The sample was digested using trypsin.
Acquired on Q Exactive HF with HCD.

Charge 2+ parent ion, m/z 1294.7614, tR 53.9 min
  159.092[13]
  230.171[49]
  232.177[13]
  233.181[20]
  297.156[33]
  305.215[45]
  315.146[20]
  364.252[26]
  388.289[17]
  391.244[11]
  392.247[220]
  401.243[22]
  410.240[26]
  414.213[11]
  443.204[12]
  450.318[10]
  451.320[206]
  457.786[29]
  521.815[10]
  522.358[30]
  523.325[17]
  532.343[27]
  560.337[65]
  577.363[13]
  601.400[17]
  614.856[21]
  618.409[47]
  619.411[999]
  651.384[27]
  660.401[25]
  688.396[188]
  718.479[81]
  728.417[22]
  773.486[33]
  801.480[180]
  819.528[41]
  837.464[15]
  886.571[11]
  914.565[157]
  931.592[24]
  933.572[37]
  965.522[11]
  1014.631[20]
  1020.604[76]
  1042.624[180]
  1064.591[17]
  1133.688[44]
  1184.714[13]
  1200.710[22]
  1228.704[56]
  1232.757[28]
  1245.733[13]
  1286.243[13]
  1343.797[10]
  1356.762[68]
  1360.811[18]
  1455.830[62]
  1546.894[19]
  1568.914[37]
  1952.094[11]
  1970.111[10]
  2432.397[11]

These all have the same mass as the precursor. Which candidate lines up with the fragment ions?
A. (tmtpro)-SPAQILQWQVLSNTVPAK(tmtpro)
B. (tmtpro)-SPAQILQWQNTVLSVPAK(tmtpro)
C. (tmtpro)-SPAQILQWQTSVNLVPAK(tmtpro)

A; (tmtpro)-SPAQILQWQVLSNTVPAK(tmtpro). Matches (b and y ions) = 22 for A, 16 for B and 16 for C.

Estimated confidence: confident, 99%
Peak labels:
* 159.092 = Imm-W
* 297.156 = int. PAQ
* 305.215 = intact tag
* 315.146 = int. QW
* 364.252 = a1
* 392.247 = b1
* 410.240 = int. PAQI
* 414.213 = int. WQV
* 443.204 = int. QWQ
* 451.320 = y1
* 522.358 = y2
* 523.325 = int. PAQIL
* 532.343 = a3
* 560.337 = b3
* 601.400 = y3-H2O
* 619.411 = y3
* 651.384 = int. PAQILQ
* 660.401 = a4
* 688.396 = b4
* 718.479 = y4
* 773.486 = a5
* 801.480 = b5
* 819.528 = y5
* 886.571 = a6
* 914.565 = b6
* 933.572 = y6
* 1014.631 = a7
* 1020.604 = y7
* 1042.624 = b7
* 1133.688 = y8
* 1200.710 = a8
* 1228.704 = b8
* 1232.757 = y9
* 1286.243 = precursor-NH3(2+)
* 1343.797 = y10-NH3
* 1356.762 = b9
* 1360.811 = y10
* 1455.830 = b10
* 1546.894 = y11
* 1568.914 = b11
* 1952.094 = b15-H2O
* 1970.111 = b15